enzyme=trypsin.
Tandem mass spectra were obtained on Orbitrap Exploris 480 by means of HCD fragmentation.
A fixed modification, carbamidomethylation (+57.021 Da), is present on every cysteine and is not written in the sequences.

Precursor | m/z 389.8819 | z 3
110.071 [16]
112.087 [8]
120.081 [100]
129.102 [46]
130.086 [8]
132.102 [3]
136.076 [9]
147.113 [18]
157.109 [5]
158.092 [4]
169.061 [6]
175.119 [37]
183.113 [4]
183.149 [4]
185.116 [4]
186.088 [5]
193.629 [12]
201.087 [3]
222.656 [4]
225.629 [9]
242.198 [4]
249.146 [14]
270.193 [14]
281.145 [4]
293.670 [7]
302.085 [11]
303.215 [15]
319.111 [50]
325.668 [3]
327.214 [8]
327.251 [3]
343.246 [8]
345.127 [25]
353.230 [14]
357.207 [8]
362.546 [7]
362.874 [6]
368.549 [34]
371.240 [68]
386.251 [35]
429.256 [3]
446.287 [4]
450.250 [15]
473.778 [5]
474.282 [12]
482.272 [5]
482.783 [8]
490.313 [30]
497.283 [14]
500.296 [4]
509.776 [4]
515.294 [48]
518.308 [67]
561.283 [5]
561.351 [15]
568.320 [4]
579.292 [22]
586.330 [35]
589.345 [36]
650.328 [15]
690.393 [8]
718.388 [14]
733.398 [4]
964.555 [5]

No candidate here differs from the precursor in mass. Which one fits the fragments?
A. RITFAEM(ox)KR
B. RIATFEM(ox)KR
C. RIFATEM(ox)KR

A. Tally of matched b and y ions: 12 for A, 8 for B and 8 for C.

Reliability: firm, 99%
Assigned peaks:
- imm. R-NH3, 112.087
- imm. F, 120.081
- y1-H2O, 157.109
- y1-NH3, 158.092
- y1, 175.119
- y3-CH4SO^2+, 193.629
- int. AE, 201.087
- y3^2+, 225.629
- a2, 242.198
- b2, 270.193
- y4-H2O^2+, 281.145
- y5-CH4SO^2+, 293.670
- y2, 303.215
- y5^2+, 325.668
- a3, 343.246
- b3-H2O, 353.230
- precursor-CH4SO^3+, 368.549
- b3, 371.240
- y3-CH4SO, 386.251
- y3, 450.250
- a4, 490.313
- b4-H2O, 500.296
- y4-CH4SO, 515.294
- b4, 518.308
- y4-H2O, 561.283
- a5, 561.351
- y4, 579.292
- y5-CH4SO, 586.330
- b5, 589.345
- y5, 650.328
- a6, 690.393
- b6, 718.388
- y6-CH4SO, 733.398